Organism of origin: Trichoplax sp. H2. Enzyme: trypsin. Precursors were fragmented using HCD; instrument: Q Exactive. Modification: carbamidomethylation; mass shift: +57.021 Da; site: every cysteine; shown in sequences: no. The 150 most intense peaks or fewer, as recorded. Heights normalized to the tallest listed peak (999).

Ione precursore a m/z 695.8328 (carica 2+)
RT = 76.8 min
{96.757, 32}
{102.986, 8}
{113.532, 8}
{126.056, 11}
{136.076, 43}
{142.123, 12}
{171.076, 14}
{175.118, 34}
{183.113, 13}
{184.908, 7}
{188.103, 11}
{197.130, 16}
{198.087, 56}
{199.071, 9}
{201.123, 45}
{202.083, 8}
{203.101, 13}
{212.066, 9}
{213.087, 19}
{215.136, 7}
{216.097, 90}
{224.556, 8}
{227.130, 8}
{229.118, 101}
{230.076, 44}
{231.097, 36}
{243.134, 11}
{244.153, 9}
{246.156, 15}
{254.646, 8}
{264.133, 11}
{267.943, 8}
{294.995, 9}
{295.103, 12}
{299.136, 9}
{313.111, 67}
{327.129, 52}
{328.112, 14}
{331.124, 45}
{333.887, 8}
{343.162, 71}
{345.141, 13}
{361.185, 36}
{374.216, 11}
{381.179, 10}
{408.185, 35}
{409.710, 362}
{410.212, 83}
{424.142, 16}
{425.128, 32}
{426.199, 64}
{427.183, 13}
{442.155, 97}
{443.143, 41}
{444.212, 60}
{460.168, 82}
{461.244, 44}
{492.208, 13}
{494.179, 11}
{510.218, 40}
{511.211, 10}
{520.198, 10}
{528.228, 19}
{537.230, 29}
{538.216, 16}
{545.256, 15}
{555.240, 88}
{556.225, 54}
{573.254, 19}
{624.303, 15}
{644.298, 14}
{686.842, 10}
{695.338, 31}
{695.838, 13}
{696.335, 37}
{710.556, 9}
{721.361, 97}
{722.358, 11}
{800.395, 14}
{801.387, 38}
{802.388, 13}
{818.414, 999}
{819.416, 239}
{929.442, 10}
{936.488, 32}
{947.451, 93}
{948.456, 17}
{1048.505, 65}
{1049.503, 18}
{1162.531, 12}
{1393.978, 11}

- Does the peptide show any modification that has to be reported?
  Negative.

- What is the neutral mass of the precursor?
  Evaluating 2 × (m/z − 1.00728) gives 1389.651 Da.

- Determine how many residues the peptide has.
  Peptide length = 12 residues.

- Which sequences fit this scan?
  IDNTEPPYSQAR
Probability correct: 0.99

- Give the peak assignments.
  136.076 is immonium Y, 175.118 is y1, 188.103 is int(NT-28), 198.087 is int(NT-18), 201.123 is a2, 202.083 is int(DN-28), 203.101 is int(TE-28), 213.087 is int(TE-18), 216.097 is int(NT), 229.118 is b2, 230.076 is int(DN), 231.097 is int(TE), 246.156 is y2, 313.111 is int(DNT-18), 327.129 is int(NTE-18), 331.124 is int(DNT), 343.162 is b3, 345.141 is int(NTE), 361.185 is y6^2, 374.216 is y3, 409.710 is y7^2, 410.212 is y7^2 M+1, 426.199 is b4-18, 427.183 is b4-17, 444.212 is b4, 460.168 is int(DNTE), 461.244 is y4, 545.256 is a5, 555.240 is b5-18, 556.225 is b5-17, 573.254 is b5, 624.303 is y5, 721.361 is y6, 722.358 is y6 M+1, 800.395 is y7-18, 801.387 is y7-17, 802.388 is y7-17 M+1, 818.414 is y7, 819.416 is y7 M+1, 929.442 is y8-18, 947.451 is y8, 948.456 is y8 M+1, 1048.505 is y9, 1049.503 is y9 M+1, 1162.531 is y10

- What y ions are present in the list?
  y1, y2, y3, y4, y5, y6, y7, y8, y9 and y10.